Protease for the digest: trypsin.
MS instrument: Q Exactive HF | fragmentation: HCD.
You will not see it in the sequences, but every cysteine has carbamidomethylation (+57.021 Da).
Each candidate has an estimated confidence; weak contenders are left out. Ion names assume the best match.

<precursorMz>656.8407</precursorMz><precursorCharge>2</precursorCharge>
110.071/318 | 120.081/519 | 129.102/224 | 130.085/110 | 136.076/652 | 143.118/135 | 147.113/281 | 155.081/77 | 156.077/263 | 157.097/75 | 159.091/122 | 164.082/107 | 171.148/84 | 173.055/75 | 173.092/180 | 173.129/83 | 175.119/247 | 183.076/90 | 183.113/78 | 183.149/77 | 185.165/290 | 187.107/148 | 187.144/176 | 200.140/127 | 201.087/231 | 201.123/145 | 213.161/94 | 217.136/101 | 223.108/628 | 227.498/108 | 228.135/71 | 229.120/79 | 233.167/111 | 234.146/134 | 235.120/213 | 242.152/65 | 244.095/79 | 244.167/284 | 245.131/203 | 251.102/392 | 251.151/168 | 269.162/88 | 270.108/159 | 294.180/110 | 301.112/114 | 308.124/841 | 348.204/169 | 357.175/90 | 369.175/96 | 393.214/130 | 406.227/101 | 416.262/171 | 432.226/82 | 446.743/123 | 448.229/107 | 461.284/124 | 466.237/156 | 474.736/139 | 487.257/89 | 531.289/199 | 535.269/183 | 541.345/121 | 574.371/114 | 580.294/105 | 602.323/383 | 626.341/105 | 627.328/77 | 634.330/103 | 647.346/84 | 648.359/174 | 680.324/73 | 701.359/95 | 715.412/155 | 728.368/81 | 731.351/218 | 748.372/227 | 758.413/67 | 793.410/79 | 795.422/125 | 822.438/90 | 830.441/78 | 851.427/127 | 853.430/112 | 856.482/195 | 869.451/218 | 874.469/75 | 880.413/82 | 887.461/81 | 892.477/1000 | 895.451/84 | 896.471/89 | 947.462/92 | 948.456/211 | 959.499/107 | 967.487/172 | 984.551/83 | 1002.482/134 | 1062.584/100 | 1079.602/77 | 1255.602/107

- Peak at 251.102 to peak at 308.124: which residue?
  The observed gap, 57.022, agrees with the residue mass of glycine (G), 57.021.

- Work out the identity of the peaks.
  147.113: y1 +K; 406.227: y4 +TSA; 535.269: y5 +E; 648.359: y6 +I; 795.422: y7 +F; 892.477: y8 +P; 446.743: y8++; 1062.584: y10 +GI; 251.102: b2 +SY; 308.124: b3 +G; 129.102: y1-H2O; 130.085: y1-NH3; 200.140: y2-H2O; 201.123: y2-NH3; 874.469: y8-H2O; 223.108: a2; 487.257: internal PFIE; 120.081: imm(F); 136.076: imm(Y)

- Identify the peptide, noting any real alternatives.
  SYGIPFIETSAK, probability 99%

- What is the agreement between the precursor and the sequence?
  The theoretical value, m/z 656.8428, yields a relative error of -3.2 ppm.